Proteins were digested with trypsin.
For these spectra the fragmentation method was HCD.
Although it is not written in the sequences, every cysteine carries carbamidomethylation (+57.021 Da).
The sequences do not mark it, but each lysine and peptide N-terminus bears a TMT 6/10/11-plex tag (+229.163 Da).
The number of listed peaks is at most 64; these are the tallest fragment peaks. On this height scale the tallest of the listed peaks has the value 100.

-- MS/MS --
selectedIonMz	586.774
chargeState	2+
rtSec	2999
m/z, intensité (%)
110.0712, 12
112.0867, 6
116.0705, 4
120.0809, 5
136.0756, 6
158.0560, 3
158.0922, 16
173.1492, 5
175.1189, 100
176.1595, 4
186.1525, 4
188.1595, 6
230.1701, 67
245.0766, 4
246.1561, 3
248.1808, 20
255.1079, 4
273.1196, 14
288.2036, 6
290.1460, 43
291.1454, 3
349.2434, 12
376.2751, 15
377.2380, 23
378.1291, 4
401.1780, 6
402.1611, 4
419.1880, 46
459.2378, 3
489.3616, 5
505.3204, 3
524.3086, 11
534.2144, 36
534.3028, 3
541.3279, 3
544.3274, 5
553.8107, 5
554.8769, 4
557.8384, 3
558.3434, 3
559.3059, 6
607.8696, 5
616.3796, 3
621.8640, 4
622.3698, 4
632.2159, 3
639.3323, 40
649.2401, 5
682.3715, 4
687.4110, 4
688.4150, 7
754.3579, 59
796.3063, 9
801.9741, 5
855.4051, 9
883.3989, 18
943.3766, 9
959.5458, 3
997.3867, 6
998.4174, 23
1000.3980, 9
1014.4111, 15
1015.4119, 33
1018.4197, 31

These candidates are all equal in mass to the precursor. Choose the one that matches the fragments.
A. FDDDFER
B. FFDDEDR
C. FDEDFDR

B, namely FFDDEDR. Matched b and y ions per candidate: 4 for A, 12 for B and 6 for C.

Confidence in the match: 0.99
Peak labels:
175.1189: y1
290.1460: y2
419.1880: y3
534.2144: y4
649.2401: y5
796.3063: y6
377.2380: b1
524.3086: b2
639.3323: b3
754.3579: b4
883.3989: b5
998.4174: b6
158.0922: y1-NH3
273.1196: y2-NH3
401.1780: y3-H2O
402.1611: y3-NH3
632.2159: y5-NH3
349.2434: a1
855.4051: a5
245.0766: internal DE
378.1291: internal FDD
112.0867: imm. R-NH3
120.0809: imm. F
230.1701: cleaved tag